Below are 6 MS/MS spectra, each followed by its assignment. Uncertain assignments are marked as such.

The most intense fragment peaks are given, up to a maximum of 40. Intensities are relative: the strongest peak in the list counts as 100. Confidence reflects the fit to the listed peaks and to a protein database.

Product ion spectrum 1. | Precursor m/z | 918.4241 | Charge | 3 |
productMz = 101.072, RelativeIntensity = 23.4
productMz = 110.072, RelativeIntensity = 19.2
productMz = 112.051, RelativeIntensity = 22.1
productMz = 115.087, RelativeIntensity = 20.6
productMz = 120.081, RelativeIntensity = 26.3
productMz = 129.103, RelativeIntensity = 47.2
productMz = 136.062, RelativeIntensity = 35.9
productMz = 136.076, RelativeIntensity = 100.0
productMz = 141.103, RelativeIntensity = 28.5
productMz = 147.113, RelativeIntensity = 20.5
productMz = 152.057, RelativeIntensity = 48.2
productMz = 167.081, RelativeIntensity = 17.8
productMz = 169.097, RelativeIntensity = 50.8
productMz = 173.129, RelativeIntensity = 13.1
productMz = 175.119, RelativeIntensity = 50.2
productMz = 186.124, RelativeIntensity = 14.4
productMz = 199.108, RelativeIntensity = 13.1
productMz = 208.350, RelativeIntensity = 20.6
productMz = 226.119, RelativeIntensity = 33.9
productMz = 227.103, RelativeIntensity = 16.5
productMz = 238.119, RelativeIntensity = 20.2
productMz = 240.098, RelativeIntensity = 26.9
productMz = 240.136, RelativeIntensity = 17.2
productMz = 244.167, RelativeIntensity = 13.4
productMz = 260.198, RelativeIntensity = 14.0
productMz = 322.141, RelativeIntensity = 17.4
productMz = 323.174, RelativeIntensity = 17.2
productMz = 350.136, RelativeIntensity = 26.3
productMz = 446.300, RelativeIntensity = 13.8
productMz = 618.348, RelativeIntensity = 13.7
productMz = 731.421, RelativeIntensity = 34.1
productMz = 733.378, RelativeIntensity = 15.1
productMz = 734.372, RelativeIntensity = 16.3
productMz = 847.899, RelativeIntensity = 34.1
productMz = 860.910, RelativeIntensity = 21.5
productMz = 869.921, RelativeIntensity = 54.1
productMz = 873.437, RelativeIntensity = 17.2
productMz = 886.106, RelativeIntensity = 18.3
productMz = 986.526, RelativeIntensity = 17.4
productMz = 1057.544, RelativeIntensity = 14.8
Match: QQEQEQKEDVPASTALS[Phospho]ADGDSVLK
Est. probability: 90%
Other contenders: -
Ions assigned:
* 101.072 = a1
* 129.103 = y1-18
* 147.113 = y1
* 240.098 = b2-17
* 260.198 = y2
* 446.300 = y4
* 618.348 = y6
* 733.378 = y7
* 873.437 = y9-98
* 986.526 = y10-98

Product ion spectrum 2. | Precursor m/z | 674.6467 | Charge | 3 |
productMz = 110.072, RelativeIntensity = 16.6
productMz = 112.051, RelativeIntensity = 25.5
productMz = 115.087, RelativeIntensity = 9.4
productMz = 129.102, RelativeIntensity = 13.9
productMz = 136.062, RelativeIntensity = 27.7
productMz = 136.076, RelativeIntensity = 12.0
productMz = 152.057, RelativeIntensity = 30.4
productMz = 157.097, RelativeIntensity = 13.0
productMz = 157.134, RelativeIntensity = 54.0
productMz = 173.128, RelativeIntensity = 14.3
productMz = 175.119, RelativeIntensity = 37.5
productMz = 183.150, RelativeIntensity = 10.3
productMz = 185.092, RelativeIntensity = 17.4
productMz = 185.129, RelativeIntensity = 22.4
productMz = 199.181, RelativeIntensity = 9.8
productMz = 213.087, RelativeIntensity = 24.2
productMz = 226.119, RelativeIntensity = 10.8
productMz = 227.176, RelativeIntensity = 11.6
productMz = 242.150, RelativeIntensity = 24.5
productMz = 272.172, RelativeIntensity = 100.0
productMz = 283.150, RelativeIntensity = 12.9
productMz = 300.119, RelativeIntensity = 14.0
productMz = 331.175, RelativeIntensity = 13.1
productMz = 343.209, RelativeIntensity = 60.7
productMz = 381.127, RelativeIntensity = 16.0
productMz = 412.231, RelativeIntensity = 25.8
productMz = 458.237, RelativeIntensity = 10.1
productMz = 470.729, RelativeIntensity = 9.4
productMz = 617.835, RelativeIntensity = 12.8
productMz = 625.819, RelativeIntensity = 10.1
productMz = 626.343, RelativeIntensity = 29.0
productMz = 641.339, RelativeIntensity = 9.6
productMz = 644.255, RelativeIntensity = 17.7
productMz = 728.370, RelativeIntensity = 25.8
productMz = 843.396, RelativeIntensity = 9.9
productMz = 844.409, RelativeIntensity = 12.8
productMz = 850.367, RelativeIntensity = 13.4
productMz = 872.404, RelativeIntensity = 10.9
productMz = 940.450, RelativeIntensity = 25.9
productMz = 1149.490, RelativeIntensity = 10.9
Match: AIGLTGNGSVNPDSTQAS[Phospho]PR
Est. probability: 90%
Other contenders: -
Ions assigned:
* 157.134 = a2
* 175.119 = y1
* 185.092 = int(PD-28)
* 185.129 = b2
* 213.087 = int(PD)
* 242.150 = b3
* 272.172 = y2
* 300.119 = int(PDS)
* 412.231 = y4-98
* 470.729 = y9-98^2+
* 641.339 = y6-98
* 728.370 = y7-98
* 843.396 = y8-98
* 940.450 = y9-98

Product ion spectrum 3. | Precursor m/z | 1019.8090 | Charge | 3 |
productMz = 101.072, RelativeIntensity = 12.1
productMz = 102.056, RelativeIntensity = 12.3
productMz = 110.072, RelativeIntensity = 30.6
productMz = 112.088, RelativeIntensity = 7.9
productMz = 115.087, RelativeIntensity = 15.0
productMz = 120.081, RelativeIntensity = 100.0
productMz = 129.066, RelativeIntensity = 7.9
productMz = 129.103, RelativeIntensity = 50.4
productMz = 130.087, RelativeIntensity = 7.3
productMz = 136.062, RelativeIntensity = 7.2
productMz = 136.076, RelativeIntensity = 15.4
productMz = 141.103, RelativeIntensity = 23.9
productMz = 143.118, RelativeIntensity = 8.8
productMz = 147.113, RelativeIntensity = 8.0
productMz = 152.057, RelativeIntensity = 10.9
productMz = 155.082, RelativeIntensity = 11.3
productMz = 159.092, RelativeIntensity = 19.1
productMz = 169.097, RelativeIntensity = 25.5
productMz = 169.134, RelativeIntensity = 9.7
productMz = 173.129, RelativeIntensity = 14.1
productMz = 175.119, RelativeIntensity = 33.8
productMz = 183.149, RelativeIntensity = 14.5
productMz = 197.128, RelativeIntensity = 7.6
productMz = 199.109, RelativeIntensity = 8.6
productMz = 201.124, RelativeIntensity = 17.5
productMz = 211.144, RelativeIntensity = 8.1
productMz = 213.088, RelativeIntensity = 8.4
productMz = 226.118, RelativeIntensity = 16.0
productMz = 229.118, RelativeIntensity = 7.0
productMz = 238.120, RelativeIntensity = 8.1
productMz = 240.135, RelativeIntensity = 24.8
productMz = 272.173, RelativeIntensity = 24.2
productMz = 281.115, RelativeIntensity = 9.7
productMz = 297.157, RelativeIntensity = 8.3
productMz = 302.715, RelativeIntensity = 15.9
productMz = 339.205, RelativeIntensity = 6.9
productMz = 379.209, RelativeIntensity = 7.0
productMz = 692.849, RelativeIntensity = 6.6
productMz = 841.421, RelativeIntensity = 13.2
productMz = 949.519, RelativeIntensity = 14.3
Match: LGHSEFGLPIQSAAPST[Phospho]PGT[Phospho]PVDSTFKR
Est. probability: 15%
Other contenders: LGHSEFGLPIQSAAPS[Phospho]TPGT[Phospho]PVDSTFKR - 15%; LGHSEFGLPIQSAAPS[Phospho]T[Phospho]PGTPVDSTFKR - 5%; LGHSEFGLPIQS[Phospho]AAPSTPGT[Phospho]PVDSTFKR - 5%
Ions assigned (top candidate):
* 101.072 = Imm-Q
* 102.056 = Imm-E
* 110.072 = Imm-H
* 112.088 = Imm-R-17
* 120.081 = Imm-F
* 143.118 = a2
* 175.119 = y1
* 240.135 = int(AAP)
* 339.205 = int(PIQ)
* 841.421 = b8
* 949.519 = y8

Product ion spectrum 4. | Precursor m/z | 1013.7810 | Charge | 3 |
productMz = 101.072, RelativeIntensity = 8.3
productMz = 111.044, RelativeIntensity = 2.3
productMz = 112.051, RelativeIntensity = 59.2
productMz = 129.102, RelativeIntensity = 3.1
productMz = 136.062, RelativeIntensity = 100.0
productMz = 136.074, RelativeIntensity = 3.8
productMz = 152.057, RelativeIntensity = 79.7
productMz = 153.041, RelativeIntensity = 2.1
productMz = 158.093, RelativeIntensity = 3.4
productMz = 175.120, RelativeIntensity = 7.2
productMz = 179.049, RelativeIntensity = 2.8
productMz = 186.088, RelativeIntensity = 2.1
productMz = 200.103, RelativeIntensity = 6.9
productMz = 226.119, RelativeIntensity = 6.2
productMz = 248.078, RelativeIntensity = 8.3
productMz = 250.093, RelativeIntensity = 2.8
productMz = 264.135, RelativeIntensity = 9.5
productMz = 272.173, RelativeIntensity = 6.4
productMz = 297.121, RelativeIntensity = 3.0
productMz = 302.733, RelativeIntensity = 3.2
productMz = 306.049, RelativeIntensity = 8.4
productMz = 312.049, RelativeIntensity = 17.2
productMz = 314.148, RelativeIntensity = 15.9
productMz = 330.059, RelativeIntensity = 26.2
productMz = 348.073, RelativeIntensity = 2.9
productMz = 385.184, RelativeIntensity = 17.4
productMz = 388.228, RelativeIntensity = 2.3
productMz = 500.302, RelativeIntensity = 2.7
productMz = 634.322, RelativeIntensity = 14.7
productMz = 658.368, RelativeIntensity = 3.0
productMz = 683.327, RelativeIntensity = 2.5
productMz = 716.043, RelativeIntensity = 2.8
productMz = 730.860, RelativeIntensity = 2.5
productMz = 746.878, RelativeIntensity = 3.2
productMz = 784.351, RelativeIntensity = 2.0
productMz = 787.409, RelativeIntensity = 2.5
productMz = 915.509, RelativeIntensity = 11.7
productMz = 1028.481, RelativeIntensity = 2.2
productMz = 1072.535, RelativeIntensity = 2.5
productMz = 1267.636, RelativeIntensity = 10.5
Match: NAQAIQQAAGNSS[Phospho]QPQPADS[Phospho]KEAAQAAAR
Est. probability: 45%
Other contenders: NAQAIQQAAGNS[Phospho]SQPQPADS[Phospho]KEAAQAAAR - 40%
Ions assigned (top candidate):
* 101.072 = Imm-Q
* 158.093 = a2
* 175.120 = y1
* 186.088 = b2
* 200.103 = int(AAG)
* 297.121 = b3-17
* 314.148 = b3
* 385.184 = b4
* 388.228 = y4
* 634.322 = y13-98^2+
* 658.368 = y7
* 746.878 = y15-98^2+
* 787.409 = y8
* 915.509 = y9
* 1267.636 = y13-98

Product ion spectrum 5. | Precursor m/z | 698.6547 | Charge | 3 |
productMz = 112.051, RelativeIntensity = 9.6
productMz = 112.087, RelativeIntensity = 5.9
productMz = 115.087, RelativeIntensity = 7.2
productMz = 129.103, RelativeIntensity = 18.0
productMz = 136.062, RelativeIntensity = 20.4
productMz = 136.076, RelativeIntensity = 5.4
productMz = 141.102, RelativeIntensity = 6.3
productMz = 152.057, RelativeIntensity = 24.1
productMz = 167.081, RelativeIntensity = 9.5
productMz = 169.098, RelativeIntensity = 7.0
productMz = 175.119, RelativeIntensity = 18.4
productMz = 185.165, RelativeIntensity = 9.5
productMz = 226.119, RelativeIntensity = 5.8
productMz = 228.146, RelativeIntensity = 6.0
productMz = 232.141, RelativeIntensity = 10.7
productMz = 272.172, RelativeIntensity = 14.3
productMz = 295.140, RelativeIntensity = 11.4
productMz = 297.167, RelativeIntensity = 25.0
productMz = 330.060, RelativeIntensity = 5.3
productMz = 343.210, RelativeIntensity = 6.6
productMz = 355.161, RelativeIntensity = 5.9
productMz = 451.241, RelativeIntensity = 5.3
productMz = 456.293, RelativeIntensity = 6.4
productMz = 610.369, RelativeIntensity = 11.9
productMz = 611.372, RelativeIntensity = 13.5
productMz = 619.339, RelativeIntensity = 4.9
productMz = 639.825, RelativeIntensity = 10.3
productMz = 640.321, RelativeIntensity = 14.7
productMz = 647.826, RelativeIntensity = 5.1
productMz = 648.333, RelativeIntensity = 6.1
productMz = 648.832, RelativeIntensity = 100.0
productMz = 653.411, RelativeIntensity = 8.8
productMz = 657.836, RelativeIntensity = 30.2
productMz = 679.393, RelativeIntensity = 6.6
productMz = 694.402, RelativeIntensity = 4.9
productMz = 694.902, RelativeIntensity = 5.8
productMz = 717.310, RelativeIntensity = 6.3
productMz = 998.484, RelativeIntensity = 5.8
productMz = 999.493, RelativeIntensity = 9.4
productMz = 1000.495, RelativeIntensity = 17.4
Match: RQPS[Phospho]PAPAADADTS[Phospho]IAIPR
Est. probability: 45%
Other contenders: RQPS[Phospho]PAPAADADT[Phospho]SIAIPR - 45%
Ions assigned (top candidate):
* 112.087 = Imm-R-17
* 175.119 = y1
* 272.172 = y2
* 451.241 = b4-98
* 456.293 = y4
* 619.339 = b6-98
* 717.310 = b6

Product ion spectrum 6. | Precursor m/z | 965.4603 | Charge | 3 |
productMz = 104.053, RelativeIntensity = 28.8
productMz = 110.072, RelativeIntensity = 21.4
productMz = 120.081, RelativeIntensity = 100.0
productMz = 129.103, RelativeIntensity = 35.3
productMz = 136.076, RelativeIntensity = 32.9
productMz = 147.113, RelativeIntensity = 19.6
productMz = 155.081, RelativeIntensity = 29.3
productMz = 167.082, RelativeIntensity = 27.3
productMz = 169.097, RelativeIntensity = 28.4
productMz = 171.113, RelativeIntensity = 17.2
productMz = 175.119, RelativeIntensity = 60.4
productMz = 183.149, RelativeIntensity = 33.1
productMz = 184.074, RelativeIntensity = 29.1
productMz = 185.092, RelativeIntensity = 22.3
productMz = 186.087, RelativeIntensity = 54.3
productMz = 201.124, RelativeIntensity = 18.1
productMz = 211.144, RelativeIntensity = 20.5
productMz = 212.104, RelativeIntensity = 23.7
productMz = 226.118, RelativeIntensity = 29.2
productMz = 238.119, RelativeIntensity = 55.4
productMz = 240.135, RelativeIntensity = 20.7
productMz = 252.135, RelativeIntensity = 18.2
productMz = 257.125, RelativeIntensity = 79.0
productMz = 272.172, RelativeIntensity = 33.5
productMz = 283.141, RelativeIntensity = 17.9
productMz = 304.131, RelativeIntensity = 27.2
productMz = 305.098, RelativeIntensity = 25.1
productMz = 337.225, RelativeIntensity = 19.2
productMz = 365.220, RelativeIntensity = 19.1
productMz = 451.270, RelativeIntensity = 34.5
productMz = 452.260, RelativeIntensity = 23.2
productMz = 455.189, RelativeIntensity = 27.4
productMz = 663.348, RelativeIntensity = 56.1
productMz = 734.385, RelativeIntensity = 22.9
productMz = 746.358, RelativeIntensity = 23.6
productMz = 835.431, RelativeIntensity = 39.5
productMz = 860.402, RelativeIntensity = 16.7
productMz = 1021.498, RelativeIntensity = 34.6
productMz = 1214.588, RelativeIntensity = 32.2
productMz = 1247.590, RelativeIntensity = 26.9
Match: NAAISGAPGPLSPSFLS[Phospho]PEGETAPDIYR
Est. probability: 70%
Other contenders: NAAISGAPGPLS[Phospho]PSFLSPEGETAPDIYR - 10%
Ions assigned (top candidate):
* 120.081 = Imm-F
* 136.076 = Imm-Y
* 155.081 = int(PG)
* 167.082 = int(SP-18)
* 169.097 = int(AP)
* 175.119 = y1
* 183.149 = int(PL-28)
* 185.092 = int(SP)
* 186.087 = b2
* 201.124 = int(IS)
* 211.144 = int(PL)
* 226.118 = int(GAP)
* 252.135 = int(PGP)
* 257.125 = b3
* 283.141 = int(GAPG)
* 365.220 = int(PGPL)
* 451.270 = y3
* 663.348 = y5
* 734.385 = y6
* 835.431 = y7
* 1021.498 = y9
* 1247.590 = y11

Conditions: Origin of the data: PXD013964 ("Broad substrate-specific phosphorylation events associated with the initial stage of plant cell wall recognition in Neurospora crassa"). Sample organism: Neurospora crassa. Proteins were digested with trypsin. Tandem mass spectra were obtained on Q Exactive.